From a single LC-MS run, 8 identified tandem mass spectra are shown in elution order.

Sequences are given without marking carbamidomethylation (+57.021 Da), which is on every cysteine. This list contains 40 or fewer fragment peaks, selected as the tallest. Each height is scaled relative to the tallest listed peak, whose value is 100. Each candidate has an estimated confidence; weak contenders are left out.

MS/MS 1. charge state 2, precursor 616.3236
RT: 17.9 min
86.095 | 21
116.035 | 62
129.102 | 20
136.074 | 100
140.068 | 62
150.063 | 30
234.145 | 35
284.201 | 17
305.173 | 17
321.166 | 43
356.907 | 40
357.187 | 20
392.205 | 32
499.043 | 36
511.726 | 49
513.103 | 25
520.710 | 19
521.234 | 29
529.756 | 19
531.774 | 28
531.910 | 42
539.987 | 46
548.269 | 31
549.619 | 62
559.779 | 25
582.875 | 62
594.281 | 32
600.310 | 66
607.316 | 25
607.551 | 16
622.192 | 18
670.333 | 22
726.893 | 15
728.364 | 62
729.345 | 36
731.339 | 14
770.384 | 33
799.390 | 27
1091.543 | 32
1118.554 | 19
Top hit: IGYVAQHASASK, highly likely, 90%
Calculated monoisotopic mass: 1230.6357 Da
Intensity explained: 31%
Marked peaks:
imm L/I: 86.095
y1-H2O: 129.102
imm Y: 136.074
y2: 234.145
y4: 392.205
y11²⁺: 559.779
y6: 600.310
precursor-H2O²⁺: 607.316
y7: 728.364
y8: 799.390
y11: 1118.554

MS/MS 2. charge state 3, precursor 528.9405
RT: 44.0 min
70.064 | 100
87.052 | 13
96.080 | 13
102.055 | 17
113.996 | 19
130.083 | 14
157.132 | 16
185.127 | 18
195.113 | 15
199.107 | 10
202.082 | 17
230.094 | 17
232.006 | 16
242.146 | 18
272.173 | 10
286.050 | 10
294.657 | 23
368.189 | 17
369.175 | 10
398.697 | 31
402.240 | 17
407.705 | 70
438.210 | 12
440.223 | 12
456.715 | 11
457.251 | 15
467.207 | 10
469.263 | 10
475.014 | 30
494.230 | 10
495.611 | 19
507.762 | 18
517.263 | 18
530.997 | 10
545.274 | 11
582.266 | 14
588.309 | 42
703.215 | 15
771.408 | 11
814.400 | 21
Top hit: LAGQSISNPEADINR, highly likely, 90%
Calculated monoisotopic mass: 1583.7903 Da
Intensity explained: 55%
Marked peaks:
imm P: 70.064
imm E: 102.055
a2: 157.132
b2: 185.127
internal-SN: 202.082
b3: 242.146
y5²⁺: 294.657
y7-H2O²⁺: 398.697
y3: 402.240
y7²⁺: 407.705
b5-NH3: 440.223
y4: 517.263
y5: 588.309
b8: 771.408
y7: 814.400

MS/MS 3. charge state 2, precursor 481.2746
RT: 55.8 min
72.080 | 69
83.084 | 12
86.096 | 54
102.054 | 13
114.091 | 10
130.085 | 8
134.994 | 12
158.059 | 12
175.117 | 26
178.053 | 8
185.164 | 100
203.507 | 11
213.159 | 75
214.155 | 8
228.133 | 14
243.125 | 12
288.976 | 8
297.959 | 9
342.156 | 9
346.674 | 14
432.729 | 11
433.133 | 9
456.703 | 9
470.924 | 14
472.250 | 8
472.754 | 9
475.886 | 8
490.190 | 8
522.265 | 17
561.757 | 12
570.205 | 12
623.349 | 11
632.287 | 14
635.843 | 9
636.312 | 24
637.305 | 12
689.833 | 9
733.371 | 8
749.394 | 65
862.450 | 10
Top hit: VILNAFER, highly likely, 90%
Calculated monoisotopic mass: 960.5393 Da
Intensity explained: 60%
Marked peaks:
imm V: 72.080
imm L/I: 86.096
imm E: 102.054
y1: 175.117
a2: 185.164
b2: 213.159
internal-LN: 228.133
y4: 522.265
y5: 636.312
y6: 749.394

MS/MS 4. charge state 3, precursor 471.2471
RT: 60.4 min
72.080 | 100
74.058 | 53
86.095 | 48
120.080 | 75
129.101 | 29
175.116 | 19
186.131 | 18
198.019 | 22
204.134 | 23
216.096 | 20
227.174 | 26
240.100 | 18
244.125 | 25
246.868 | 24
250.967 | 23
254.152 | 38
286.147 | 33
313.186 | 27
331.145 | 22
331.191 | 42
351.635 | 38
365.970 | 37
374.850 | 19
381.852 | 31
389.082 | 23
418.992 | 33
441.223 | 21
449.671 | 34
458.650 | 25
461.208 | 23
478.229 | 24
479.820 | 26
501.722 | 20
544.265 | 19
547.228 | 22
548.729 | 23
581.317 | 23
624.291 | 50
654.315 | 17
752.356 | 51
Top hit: TIAQFVQQEYGK, highly likely, 90%
Calculated monoisotopic mass: 1410.7143 Da
Intensity explained: 34%
Marked peaks:
imm V: 72.080
imm L/I: 86.095
imm F: 120.080
y1-H2O: 129.101
y2: 204.134
internal-IAQ: 313.186
y4-H2O: 478.229
y5: 624.291
y6: 752.356

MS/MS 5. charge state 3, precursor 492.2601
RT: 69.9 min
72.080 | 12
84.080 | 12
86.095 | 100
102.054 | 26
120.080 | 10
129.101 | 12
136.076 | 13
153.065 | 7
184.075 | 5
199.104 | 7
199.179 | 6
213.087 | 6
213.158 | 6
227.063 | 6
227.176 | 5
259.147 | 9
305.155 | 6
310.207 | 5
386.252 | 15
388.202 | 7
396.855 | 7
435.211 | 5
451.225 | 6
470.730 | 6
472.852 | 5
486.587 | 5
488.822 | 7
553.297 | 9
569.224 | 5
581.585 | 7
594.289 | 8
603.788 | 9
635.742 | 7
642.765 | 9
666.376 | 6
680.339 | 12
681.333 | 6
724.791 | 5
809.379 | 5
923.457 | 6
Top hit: IGVPDAIEGTAFER, highly likely, 90%
Calculated monoisotopic mass: 1473.7464 Da
Intensity explained: 52%
Marked peaks:
imm V: 72.080
imm L/I: 86.095
imm E: 102.054
imm F: 120.080
internal-PD: 213.087
y3: 451.225
precursor-NH3³⁺: 486.587
b6: 553.297
y11-H2O²⁺: 594.289
b7: 666.376
y6: 680.339
y13²⁺: 681.333
y7: 809.379

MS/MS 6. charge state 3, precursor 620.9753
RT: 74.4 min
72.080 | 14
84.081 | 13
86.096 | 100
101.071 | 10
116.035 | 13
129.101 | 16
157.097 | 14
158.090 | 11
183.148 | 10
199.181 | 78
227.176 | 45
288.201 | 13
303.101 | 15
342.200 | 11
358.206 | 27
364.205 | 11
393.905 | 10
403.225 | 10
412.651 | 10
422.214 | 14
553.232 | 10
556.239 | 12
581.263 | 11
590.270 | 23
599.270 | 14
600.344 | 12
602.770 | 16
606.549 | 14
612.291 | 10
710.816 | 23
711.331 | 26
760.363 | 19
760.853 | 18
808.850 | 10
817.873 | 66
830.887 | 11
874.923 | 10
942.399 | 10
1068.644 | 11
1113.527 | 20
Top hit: LLDVGGGHGLYAMELCR, highly likely, 90%
Calculated monoisotopic mass: 1859.9022 Da
Intensity explained: 51%
Marked peaks:
imm V: 72.080
imm L/I: 86.096
internal-VG-CO: 129.101
internal-VG: 157.097
y1-NH3: 158.090
a2: 199.181
b2: 227.176
b3: 342.200
y13²⁺: 710.816
y14²⁺: 760.363
y15²⁺: 817.873
y7: 942.399

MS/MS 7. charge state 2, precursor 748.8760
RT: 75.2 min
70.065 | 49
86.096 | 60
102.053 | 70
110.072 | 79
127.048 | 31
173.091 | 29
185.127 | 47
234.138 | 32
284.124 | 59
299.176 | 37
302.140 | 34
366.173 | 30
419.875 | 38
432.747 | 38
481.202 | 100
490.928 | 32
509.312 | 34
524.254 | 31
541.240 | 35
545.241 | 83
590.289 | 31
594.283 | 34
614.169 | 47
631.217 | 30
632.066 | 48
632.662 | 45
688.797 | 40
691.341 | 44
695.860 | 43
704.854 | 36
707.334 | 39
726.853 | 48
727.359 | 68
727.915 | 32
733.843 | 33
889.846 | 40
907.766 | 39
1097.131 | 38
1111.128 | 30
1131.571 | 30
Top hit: HDIDIANPLGEFR, highly likely, 90%
Calculated monoisotopic mass: 1495.7419 Da
Intensity explained: 26%
Marked peaks:
imm P: 70.065
imm L/I: 86.096
imm E: 102.053
imm H: 110.072
b3: 366.173
b4: 481.202
b5: 594.283
y10: 1131.571

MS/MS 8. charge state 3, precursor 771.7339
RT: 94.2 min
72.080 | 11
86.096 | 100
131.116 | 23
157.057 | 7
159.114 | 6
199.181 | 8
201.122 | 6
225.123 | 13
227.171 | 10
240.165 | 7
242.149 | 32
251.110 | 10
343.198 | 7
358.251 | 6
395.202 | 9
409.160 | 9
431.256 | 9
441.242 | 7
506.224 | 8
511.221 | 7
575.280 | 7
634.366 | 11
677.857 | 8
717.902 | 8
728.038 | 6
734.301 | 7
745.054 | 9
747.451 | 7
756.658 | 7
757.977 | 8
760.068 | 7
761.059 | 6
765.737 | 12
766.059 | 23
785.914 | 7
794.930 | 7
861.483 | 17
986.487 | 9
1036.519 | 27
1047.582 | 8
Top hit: IQTDADVHGDTISVNLQALFR, highly likely, 90%
Calculated monoisotopic mass: 2312.1761 Da
Intensity explained: 58%
Marked peaks:
imm V: 72.080
imm L/I: 86.096
internal-IS: 201.122
b2-NH3: 225.123
b2: 242.149
b3: 343.198
y7²⁺: 431.256
y5: 634.366
y6: 747.451
precursor-H2O³⁺: 765.737
precursor-NH3³⁺: 766.059
y14²⁺: 785.914
y7: 861.483
y19²⁺: 1036.519
y9: 1047.582

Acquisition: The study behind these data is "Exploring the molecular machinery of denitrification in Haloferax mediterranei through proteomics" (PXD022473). Sample species: Haloferax mediterranei ATCC 33500. Sample conditions: strain: R-4 (ATCC 33500); material: membrane fraction (detergent micelles); genotype: wild type; treatment: anaerobic with 50 mM nitrate (denitrifying); time: 6 days anaerobic incubation; medium: 20% salt water with 0.5% yeast extract; extract: Triton X-100 solubilised membrane proteins; method: reversed-phase peptide LC, positive ESI QTOF, Auto MS/MS. The enzyme used for digestion was trypsin. Dissociation method: CID.